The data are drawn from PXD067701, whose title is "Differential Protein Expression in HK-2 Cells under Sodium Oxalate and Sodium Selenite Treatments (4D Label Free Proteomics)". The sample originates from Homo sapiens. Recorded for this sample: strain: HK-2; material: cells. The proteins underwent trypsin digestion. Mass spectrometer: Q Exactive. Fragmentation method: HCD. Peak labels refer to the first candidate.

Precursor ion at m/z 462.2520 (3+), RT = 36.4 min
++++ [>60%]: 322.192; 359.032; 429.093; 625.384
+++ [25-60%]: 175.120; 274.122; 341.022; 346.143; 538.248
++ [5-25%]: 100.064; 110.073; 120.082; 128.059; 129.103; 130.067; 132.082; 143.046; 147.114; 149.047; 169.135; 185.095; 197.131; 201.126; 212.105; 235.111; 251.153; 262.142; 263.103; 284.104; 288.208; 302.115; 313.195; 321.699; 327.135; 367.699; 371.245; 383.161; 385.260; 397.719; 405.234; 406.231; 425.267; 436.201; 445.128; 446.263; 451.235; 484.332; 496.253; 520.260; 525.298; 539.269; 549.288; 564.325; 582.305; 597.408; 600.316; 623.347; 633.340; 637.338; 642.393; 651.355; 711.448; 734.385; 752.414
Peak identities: 175.120 is y1, 637.338 is y5, 734.385 is y6, 367.699 is y6^2+, 251.153 is b2, 322.192 is b3, 451.235 is b4, 564.325 is b5, 651.355 is b6, 520.260 is y4-18, 633.340 is b6-18, 110.073 is H immonium, 120.082 is F immonium
Match: IHAELSPVTDFR (firm)
Precursor mass error: +14.1 ppm; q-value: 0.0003; Protein: Splicing factor U2AF 35 kDa subunit (U2AF1, Q01081); Protein's organism: Homo sapiens; Peptide ends: one end was not made by the enzyme